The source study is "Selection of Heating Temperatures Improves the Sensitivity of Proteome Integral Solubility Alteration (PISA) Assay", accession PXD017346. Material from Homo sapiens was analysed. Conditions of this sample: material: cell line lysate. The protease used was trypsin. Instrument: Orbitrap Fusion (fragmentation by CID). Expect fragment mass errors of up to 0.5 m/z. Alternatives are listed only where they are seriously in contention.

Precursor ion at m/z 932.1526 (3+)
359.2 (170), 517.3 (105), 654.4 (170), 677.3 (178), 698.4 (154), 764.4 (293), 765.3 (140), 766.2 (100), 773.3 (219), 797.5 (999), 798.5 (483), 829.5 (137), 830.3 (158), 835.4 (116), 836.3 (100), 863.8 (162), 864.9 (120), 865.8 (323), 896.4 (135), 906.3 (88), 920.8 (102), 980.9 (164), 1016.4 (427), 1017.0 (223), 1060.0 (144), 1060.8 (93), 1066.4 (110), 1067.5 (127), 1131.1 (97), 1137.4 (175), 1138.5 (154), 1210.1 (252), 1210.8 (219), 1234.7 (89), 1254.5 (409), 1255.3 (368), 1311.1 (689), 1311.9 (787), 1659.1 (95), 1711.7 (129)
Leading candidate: [+229.1629]-AGAVVAVPTDTLYGLAC[+57.0215]AASC[+57.0215]SAALR
Certainty: probable
Alternatives: none
Modifications: a TMT 6/10/11-plex tag on the N-terminus, carbamidomethylation on C17 and carbamidomethylation on C21
Formula: C117[13C]4H201N32[15N]O38S2
Theoretical neutral mass: 2793.4356 Da
Protein: Threonylcarbamoyl-AMP synthase (YRDC, Q86U90)
Organism: Homo sapiens
Marked peaks:
359.2 170 y3+
517.3 105 y5+
654.4 170 y13++
677.3 178 y6+
698.4 154 b6+
764.4 293 y7+
765.3 140 y7+ iso1
766.2 100 unassigned
773.3 219 b14++
797.5 999 b7+
798.5 483 b7+ iso1
829.5 137 b15++
830.3 158 unassigned
835.4 116 y8+
836.3 100 unassigned
863.8 162 unassigned
864.9 120 unassigned
865.8 323 unassigned
896.4 135 unassigned
906.3 88 y9+
920.8 102 unassigned
980.9 164 b18++
1016.4 427 b19++
1017.0 223 unassigned
1060.0 144 b20++
1060.8 93 unassigned
1066.4 110 y10+
1067.5 127 unassigned
1131.1 97 unassigned
1137.4 175 y11+
1138.5 154 y11+ iso1
1210.1 252 unassigned
1210.8 219 unassigned
1234.7 89 unassigned
1254.5 409 b24++
1255.3 368 unassigned
1311.1 689 b25++
1311.9 787 unassigned
1659.1 95 unassigned
1711.7 129 unassigned